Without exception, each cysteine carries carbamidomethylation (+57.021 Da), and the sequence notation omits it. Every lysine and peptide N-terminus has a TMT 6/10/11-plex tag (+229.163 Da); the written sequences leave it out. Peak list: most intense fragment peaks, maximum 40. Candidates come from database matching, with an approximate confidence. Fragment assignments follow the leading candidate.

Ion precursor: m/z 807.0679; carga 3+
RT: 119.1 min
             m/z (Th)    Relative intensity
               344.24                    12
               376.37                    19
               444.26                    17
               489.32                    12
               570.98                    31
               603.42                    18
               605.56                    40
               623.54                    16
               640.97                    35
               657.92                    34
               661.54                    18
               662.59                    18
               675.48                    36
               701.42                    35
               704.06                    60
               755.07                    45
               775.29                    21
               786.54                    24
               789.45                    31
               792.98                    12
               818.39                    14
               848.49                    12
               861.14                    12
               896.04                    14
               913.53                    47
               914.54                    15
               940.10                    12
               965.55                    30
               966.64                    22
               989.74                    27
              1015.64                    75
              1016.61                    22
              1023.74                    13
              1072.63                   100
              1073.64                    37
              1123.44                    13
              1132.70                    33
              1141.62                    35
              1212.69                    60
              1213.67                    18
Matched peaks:
m/z 818.39: y6
m/z 965.55: y7 +F
m/z 989.74: y17²⁺
m/z 344.24: b1 +N
m/z 913.53: b7
m/z 570.98: b9²⁺ +NL
m/z 1072.63: b17²⁺
m/z 662.59: b11-H2O²⁺
m/z 1123.44: b18²⁺ or b9-NH3
m/z 914.54: b7 isotope
m/z 966.64: y7 isotope
Putative peptide: NPGADDNNLNSIFYEHLTR
Assignment confidence: 90%
PTMs: only the fixed ones
Chemical formula: C102[13C]4H160N29[15N]O35
Precursor error: +2.1 ppm
Share of listed intensity explained: 29%
Cleavages seen: 7 of 18
Protein's organism: Homo sapiens
Neutral mass: 2418.182 Da
Order not shown by the fragments: G3-N7, N8-L9, N10-I12, Y14-L17, T18-R19

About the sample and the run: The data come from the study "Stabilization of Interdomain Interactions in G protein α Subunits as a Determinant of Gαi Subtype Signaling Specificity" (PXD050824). The biological source of the sample is Homo sapiens. Peptides were produced with trypsin as the protease. Instrument: Orbitrap Fusion (fragmentation by CID). Expect fragment mass errors of up to 0.5 m/z.